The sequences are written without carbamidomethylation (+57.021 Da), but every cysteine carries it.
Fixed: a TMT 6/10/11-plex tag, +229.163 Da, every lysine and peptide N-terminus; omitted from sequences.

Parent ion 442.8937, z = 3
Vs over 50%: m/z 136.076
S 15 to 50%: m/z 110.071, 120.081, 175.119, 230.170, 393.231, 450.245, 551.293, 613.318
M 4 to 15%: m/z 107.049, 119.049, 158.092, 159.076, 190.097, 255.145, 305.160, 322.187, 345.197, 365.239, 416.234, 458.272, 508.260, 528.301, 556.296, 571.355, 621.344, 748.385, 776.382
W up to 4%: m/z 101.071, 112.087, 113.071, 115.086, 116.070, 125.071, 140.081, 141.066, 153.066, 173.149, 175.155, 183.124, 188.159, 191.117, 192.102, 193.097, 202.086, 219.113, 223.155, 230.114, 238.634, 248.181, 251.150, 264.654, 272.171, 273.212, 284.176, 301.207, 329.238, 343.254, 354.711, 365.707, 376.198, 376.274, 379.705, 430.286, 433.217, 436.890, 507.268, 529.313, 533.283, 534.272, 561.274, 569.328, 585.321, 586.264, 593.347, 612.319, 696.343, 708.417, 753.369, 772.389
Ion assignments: 112.087 (Imm-R-NH3); 120.081 (Imm-F); 136.076 (Imm-Y); 141.066 (internal TG-H2O); 158.092 (y1-NH3); 159.076 (internal TG); 175.119 (y1); 191.117 (internal AF-CO); 219.113 (internal AF); 230.114 (internal TGA); 230.170 (whole tag); 305.160 (y2-NH3); 322.187 (y2); 365.239 (a1); 376.198 (y3-NH3); 393.231 (b1); 433.217 (y4-NH3); 436.890 (precursor-H2O+++); 450.245 (y4); 528.301 (a2); 533.283 (y5-H2O); 534.272 (y5-NH3); 551.293 (y5); 556.296 (b2); 585.321 (a3); 613.318 (b3); 696.343 (y6-H2O); 748.385 (a4); 753.369 (y7-H2O); 776.382 (b4)
Potential peptides:
1. YYGYTGAFR (99%)
PTMs: only the fixed ones
Mass error: -1.1 ppm
Explained intensity: 65%
Cleavages seen: 7 of 8
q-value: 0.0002

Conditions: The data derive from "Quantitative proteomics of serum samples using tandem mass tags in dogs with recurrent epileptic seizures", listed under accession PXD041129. Material from Canis lupus was analysed. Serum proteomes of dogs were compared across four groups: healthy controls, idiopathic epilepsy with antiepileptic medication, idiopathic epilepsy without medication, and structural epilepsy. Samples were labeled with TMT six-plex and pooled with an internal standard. Recorded for this sample: material: serum. The proteins underwent trypsin digestion. Data acquired on Q Exactive.